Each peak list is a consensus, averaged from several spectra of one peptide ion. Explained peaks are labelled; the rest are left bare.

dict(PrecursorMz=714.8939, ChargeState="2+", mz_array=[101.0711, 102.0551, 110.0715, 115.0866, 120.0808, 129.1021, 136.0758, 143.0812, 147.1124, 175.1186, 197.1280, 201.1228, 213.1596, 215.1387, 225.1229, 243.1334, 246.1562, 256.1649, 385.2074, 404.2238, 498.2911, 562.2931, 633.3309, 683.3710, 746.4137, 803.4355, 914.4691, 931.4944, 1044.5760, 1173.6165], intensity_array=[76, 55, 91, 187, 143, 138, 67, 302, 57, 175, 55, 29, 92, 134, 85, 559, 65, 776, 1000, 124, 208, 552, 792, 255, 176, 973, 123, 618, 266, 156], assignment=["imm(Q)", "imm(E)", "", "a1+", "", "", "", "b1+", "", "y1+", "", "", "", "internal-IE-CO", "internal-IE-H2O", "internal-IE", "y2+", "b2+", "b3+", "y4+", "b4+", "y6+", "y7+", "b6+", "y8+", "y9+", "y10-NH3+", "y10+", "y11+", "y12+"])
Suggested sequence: [+43.0058]-VIELQGIAGTSAAR (prob. 0.99)
Monoisotopic mass: 1427.7732 Da
Cleavages seen: 11 of 13
Species: Escherichia coli

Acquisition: Sample: Escherichia coli. Fragmentation method: HCD.